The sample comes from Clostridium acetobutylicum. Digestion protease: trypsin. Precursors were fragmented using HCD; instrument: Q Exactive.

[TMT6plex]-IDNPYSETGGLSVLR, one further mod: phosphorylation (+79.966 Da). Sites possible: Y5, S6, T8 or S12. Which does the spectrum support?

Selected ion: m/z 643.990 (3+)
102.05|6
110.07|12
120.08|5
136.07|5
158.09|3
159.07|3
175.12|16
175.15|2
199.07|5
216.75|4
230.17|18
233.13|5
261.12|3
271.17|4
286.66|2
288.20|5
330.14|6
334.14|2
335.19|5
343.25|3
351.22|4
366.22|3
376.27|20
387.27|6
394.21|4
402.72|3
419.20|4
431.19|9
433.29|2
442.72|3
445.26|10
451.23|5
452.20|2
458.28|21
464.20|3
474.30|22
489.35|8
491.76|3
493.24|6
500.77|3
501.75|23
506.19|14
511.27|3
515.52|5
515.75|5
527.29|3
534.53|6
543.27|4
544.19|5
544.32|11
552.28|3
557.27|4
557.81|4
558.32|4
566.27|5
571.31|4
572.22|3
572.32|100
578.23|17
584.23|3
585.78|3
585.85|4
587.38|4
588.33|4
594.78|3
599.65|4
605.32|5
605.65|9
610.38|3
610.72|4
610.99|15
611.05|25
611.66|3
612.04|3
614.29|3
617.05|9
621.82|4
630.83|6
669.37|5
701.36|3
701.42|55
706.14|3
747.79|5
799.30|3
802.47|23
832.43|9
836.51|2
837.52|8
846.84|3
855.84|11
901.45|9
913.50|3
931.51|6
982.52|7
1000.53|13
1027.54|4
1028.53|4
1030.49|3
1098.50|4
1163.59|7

The ions b5+ at 832.43 and y10+ at 1098.50 fit S6 and not Y5. The site that agrees with y8+ at 802.47 and y9+ at 931.51 is S6 and not T8. Agreement with y4+ at 474.30, y7+ at 701.42 and y8+ at 802.47 is found for S6 but not for S12. The position is S6, as in [TMT6plex]-IDNPYS[Phospho]ETGGLSVLR.

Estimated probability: 99%
Annotation:
572.32,b3+
701.42,y7+
802.47,y8+
474.30,y4+
458.28,b2+
230.17,cleaved tag
175.12,y1+
1000.53,y10-H3PO4+
544.32,a3+
832.43,b5+
901.45,b6-H3PO4+
1163.59,y11-H3PO4+
931.51,y9+
630.83,y12-H3PO4++
387.27,y3+
102.05,imm(E)
136.07,imm(Y)
288.20,y2+
233.13,int. PY-CO
669.37,b4+
587.38,y5+
271.17,y2-NH3+
351.22,y7++
1098.50,y10+
1030.49,b7-H3PO4+
343.25,b1+
500.77,y10-H3PO4++
158.09,y1-NH3+
159.07,int. TG
261.12,int. PY
913.50,y9-H2O+